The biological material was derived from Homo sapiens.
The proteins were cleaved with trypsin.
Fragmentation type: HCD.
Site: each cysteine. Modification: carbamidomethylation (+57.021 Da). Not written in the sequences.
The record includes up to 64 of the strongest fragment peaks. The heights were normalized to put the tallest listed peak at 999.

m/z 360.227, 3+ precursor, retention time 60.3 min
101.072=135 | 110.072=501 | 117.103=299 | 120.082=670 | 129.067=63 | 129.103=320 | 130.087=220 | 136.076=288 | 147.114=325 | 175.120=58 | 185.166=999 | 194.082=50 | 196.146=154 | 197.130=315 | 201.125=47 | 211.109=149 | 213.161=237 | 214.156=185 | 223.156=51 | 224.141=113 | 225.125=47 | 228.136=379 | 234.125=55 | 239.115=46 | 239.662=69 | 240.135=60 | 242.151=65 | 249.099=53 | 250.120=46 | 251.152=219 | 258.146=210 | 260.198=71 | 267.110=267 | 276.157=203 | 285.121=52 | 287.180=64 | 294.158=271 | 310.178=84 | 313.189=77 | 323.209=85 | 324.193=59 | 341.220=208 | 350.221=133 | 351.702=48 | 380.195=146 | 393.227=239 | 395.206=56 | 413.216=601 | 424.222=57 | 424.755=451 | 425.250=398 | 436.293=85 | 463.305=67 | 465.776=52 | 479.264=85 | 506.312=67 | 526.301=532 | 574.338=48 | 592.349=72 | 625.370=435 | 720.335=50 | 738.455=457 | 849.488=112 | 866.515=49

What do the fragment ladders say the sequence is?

The precursor has m/z 360.227 and charge 3+, which gives a neutral mass of 1077.659 Da.

y fragments, read from the C-terminus, starting with one water and one proton (19.018):
y1 147.114: +128.096 = K
y2 276.157: +129.043 = E
y3 413.216: +137.059 = H
y4 526.301: +113.085 = L/I
y5 625.370: +99.069 = V
y6 738.455: +113.085 = L/I
y7 866.515: +128.060 = Q
Intact peptide (MH+) less the final y ion: 212.15 = a mass that would fit L/I + V

For the b series, read from the N-terminus and start from a proton (1.007):
b2 213.161: +212.154 = a mass that would fit L/I + V
b3 341.220: +128.059 = Q

Sequence with mass gaps: [212.154]QLVLHEK. L is written for L/I.

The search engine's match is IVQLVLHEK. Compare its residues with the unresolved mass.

212.154 Da is IV, whose residues add up to 212.152.
Its calculated mass is 1077.655 Da, and the precursor gives 1077.659.

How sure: very strong
Peak identities: a2+ = 185.17; y3+ = 413.22; y4+ = 526.30; Imm-H = 110.07; y6+ = 738.46; y7-H2O++ = 424.76; y5+ = 625.37; y7-NH3++ = 425.25; int VQ = 228.14; y1+ = 147.11; y1-H2O+ = 129.10; int HE = 267.11; b2+ = 213.16; y1-NH3+ = 130.09; int LH = 251.15; y2-H2O+ = 258.15; b3+ = 341.22; y2+ = 276.16; int QL-CO = 214.16; int LHE = 380.20; Imm-Q = 101.07; int VLH = 350.22; y7-NH3+ = 849.49; int VLHE = 479.26; b4-H2O+ = 436.29; b3-H2O+ = 323.21; y5++ = 313.19; int LVLH = 463.31; int QL = 242.15; b3-NH3+ = 324.19; y3-H2O+ = 395.21; int HE-H2O = 249.10; int LH-CO = 223.16; y7+ = 866.52; int HE-CO = 239.12